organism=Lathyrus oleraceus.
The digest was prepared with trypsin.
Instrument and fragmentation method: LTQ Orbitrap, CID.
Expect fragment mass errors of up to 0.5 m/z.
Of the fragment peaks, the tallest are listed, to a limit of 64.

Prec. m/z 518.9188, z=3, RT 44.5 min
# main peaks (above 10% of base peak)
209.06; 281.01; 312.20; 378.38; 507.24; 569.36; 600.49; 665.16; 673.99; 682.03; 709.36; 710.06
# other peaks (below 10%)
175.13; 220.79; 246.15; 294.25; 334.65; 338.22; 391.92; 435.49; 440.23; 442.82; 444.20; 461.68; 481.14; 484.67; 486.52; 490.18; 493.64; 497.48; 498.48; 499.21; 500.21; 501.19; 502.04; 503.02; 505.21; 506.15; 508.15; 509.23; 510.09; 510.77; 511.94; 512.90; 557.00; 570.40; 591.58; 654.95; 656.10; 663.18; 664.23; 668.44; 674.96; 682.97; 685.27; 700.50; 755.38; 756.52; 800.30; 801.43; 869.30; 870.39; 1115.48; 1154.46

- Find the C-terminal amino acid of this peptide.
  Residue: arginine (R).

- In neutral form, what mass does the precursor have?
  (m/z − 1.00728) × 3 = 1553.735 Da.

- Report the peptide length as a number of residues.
  A total of 14 residues.

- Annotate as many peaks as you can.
  y1 +R 175.13
y2 +H 312.20
y3 +K 440.23
y4 +E 569.36
y5 +V 668.44
y6 +S 755.38
y6²⁺ 378.38
y7 +D 870.39
y10²⁺ +GGQ 557.00
y11²⁺ +S 600.49
y12²⁺ +F 673.99
y13²⁺ +A 709.36
b2 +HA 209.06
b7 685.27
b8 +D 800.30
b9²⁺ +S 444.20
b10²⁺ +V 493.64
b11 +E 1115.48
y2-H2O 294.25
b3-H2O 338.22
b9-H2O 869.30
b13-H2O²⁺ 682.03
y4 iso1 570.40
b8 iso1 801.43

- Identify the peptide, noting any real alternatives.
  HAFSGGQDSVEKHR [very high, 99%]